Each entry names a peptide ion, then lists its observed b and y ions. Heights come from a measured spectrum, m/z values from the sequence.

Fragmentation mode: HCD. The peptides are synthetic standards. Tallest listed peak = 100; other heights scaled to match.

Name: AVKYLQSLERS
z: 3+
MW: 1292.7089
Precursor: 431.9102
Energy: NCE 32
106.050, 7 = y1 / 171.113, 16 = b2 / 262.151, 14 = y2 / 391.194, 45 = y3 / 462.271, 21 = b4 / 504.278, 55 = y4
562.309, 18 = y9(2+) / 575.355, 12 = b5 / 591.310, 100 = y5 / 719.368, 26 = y6 / 832.452, 28 = y7 / 995.516, 25 = y8
END

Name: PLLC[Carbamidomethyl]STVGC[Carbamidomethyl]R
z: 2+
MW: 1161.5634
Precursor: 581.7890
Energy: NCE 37
175.119, 38 = y1 / 211.144, 96 = b2 / 324.228, 13 = b3 / 392.171, 15 = y3 / 491.239, 12 = y4 / 592.287, 22 = y5
679.319, 56 = y6 / 839.350, 100 = y7 / 952.434, 100 = y8 / 1065.518, 35 = y9
END

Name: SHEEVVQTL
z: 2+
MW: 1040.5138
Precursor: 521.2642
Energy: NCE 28
132.102, 28 = y1 / 225.098, 24 = b2 / 233.150, 90 = y2 / 341.164, 13 = b6(2+) / 354.141, 12 = b3 / 361.208, 7 = y3
405.193, 10 = b7(2+) / 455.717, 15 = b8(2+) / 483.183, 29 = b4 / 582.252, 100 = b5 / 681.320, 88 = b6 / 809.379, 48 = b7
910.427, 9 = b8
END

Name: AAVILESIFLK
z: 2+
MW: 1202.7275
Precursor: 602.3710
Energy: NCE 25
143.081, 12 = b2 / 147.113, 6 = y1 / 242.150, 58 = b3 / 260.197, 5 = y2 / 355.234, 32 = b4 / 407.265, 10 = y3
425.258, 3 = y7(2+) / 468.318, 12 = b5 / 481.800, 8 = y8(2+) / 520.349, 6 = y4 / 531.334, 19 = y9(2+) / 566.852, 1 = y10(2+)
597.361, 4 = b6 / 607.381, 18 = y5 / 684.393, 2 = b7 / 736.424, 52 = y6 / 797.477, 1 = b8 / 849.508, 100 = y7
944.545, 4 = b9 / 962.592, 72 = y8 / 1057.629, 2 = b10 / 1061.661, 14 = y9 / 1132.698, 1 = y10
END

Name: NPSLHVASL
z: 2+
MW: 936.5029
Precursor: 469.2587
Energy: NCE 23
132.102, 28 = y1 / 212.103, 13 = b2 / 219.134, 59 = y2 / 290.171, 7 = y3 / 299.135, 2 = b3 / 324.677, 6 = b6(2+)
360.195, 12 = b7(2+) / 363.711, 3 = y7(2+) / 389.239, 4 = y4 / 403.711, 20 = b8(2+) / 412.237, 100 = y8(2+) / 526.298, 5 = y5
549.278, 10 = b5 / 639.382, 9 = y6 / 648.346, 13 = b6 / 719.383, 30 = b7 / 726.414, 26 = y7 / 806.416, 16 = b8
823.467, 8 = y8
END

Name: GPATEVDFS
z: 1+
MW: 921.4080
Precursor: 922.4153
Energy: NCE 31
155.081, 59 = b2 / 226.119, 78 = b3 / 253.118, 29 = y2 / 327.166, 96 = b4 / 456.209, 100 = b5 / 555.277, 56 = b6
670.304, 71 = b7 / 817.373, 31 = b8
END

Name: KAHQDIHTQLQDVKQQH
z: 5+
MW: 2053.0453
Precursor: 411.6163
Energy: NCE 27
156.077, 67 = y1 / 169.103, 6 = b3(2+) / 200.139, 2 = b2 / 270.648, 13 = y4(2+) / 284.135, 3 = y2 / 290.646, 2 = b5(2+)
311.163, 4 = b8(3+) / 320.182, 100 = y5(2+) / 337.198, 3 = b3 / 353.849, 3 = b9(3+) / 375.200, 2 = y9(3+) / 377.696, 3 = y6(2+)
391.544, 4 = b10(3+) / 408.883, 3 = y10(3+) / 415.717, 6 = b7(2+) / 441.725, 5 = y7(2+) / 454.569, 3 = y11(3+) / 466.241, 6 = b8(2+)
472.572, 4 = b12(3+) / 492.264, 8 = y12(3+) / 498.267, 13 = y8(2+) / 505.595, 3 = b13(3+) / 530.270, 22 = b9(2+) / 530.606, 3 = y13(3+)
540.289, 20 = y4 / 562.296, 4 = y9(2+) / 573.292, 6 = y14(3+) / 580.284, 2 = b5 / 586.812, 21 = b10(2+) / 590.980, 2 = b15(3+)
612.820, 6 = y10(2+) / 639.357, 2 = y5 / 650.841, 3 = b11(2+) / 708.355, 4 = b12(2+) / 754.384, 3 = y6
END

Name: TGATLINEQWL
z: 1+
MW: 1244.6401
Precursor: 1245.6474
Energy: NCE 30
230.114, 14 = b3 / 318.181, 17 = y2 / 331.161, 30 = b4 / 444.245, 100 = b5 / 557.329, 45 = b6 / 800.415, 51 = b8
928.473, 21 = b9
END

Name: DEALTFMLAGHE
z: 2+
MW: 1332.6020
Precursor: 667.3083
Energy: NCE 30
148.060, 16 = y1 / 245.077, 98 = b2 / 285.119, 27 = y2 / 316.114, 100 = b3 / 342.141, 31 = y3 / 413.178, 32 = y4
429.198, 9 = b4 / 526.262, 24 = y5 / 530.246, 8 = b5 / 657.302, 33 = y6 / 804.371, 34 = y7 / 905.419, 70 = y8
1018.503, 19 = y9 / 1089.540, 16 = y10
END

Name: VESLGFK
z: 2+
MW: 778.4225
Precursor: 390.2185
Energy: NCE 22
147.113, 2 = y1 / 229.118, 42 = b2 / 294.181, 2 = y2 / 316.150, 3 = b3 / 351.203, 8 = y3 / 464.287, 5 = y4
551.319, 100 = y5 / 680.361, 55 = y6
END